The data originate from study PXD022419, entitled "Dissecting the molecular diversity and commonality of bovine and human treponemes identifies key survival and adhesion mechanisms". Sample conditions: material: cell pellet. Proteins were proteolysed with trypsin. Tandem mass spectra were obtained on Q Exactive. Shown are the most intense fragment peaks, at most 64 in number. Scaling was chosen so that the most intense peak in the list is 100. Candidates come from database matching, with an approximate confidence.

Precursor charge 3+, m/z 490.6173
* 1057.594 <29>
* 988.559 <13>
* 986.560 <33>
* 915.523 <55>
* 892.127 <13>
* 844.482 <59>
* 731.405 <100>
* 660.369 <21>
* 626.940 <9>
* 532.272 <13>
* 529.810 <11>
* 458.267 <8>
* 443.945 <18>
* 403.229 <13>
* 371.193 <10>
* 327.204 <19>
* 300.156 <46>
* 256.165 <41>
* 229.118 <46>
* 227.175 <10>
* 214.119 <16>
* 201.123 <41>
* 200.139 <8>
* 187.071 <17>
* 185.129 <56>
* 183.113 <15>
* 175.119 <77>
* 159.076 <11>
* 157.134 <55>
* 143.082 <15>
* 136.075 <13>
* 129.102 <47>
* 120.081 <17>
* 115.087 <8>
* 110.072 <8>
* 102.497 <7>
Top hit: IDALAAAIAKELDR, 0.99
Modifications: none | Formula: C64H112N18O21 | Theoretical neutral mass: 1468.8249 Da | Precursor mass error: +3.5 ppm | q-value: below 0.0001 | Source protein: Nitroreductase family protein (FUT82_07245, A0A0B7GP72) | Precursor neutral mass: 1468.830 Da
Identified fragments: y1 (175.12) | y3 (403.23) | y4 (532.27) | y5 (660.37) | y6 (731.41) | y7 (844.48) | y8 (915.52) | y8(2+) (458.27) | y9 (986.56) | y10 (1057.59) | b2 (229.12) | b3 (300.16) | a2 (201.12) | internal AA-CO (115.09) | internal AA (143.08) | internal AL-CO (157.13) | internal DA-CO (159.08) | internal AL (185.13) | internal DA (187.07) | internal AK (200.14) | internal AAA (214.12) | internal ALA (256.17) | internal ALAA (327.20) | internal DALA (371.19)